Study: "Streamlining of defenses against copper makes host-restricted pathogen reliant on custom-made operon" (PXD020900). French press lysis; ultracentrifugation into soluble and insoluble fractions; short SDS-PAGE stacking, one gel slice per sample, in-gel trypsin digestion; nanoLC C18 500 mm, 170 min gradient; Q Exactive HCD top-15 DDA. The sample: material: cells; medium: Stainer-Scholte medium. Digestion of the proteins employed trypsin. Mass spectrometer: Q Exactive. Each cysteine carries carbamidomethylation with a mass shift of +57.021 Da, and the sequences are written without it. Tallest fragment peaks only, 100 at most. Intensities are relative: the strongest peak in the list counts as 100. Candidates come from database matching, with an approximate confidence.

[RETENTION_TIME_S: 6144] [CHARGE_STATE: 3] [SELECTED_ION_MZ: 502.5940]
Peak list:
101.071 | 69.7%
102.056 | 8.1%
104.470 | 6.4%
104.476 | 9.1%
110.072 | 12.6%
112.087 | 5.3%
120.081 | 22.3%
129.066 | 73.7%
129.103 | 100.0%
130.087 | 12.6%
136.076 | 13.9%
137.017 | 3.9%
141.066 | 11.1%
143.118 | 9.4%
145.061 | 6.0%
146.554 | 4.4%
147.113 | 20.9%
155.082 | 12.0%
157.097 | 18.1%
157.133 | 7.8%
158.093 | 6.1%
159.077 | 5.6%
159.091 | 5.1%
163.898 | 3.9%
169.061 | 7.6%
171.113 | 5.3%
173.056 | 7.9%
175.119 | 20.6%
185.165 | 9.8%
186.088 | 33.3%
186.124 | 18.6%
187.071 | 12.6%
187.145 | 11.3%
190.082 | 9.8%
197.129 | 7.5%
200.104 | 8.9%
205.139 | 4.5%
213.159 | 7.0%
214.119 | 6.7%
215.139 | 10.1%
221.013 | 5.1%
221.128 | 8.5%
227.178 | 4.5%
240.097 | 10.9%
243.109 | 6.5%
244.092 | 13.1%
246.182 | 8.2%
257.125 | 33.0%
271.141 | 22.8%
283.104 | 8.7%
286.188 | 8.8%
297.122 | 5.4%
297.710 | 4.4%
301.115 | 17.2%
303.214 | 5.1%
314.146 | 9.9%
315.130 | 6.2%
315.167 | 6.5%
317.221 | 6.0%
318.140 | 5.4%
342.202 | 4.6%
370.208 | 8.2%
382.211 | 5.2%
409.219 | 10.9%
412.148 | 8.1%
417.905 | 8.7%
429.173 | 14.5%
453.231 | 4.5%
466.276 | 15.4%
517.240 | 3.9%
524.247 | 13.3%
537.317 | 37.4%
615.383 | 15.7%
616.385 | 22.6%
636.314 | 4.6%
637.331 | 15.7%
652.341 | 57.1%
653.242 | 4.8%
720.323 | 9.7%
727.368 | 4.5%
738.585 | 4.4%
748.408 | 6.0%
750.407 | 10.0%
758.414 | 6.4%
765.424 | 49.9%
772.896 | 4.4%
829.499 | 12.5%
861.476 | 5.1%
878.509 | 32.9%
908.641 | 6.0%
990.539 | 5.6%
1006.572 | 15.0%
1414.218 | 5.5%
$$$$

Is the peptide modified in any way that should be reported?
Nope.

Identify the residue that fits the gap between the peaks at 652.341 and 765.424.
The step is 113.083; leucine or isoleucine (L/I) has residue mass 113.084 and matches it.

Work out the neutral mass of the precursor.
1504.760 Da. Working: subtract the proton mass 1.00728 from the m/z, then multiply by 3.

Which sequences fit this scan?
AGADGQQLLDAYRK, probability 99%

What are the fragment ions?
a2 101.071
Imm-R-NH3 112.087
b2 129.066
y1-H2O 129.103
y1-NH3 130.087
Imm-Y 136.076
y1 147.113
b3 200.104
GAD internal 244.092
y2-NH3 286.188
b4-H2O 297.122
DGQ internal 301.115
y2 303.214
GQQ internal 314.146
b4 315.130
LLD internal 342.202
QQL internal 370.208
DGQQ internal 429.173
y3 466.276
y4 537.317
y5 652.341
y6 765.424
y7-NH3 861.476
y7 878.509
y8 1006.572

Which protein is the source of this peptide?
ABC transporter, substrate-binding protein, family 7 (L490_2798, A0ABR4RKG5), residues 308 to 321.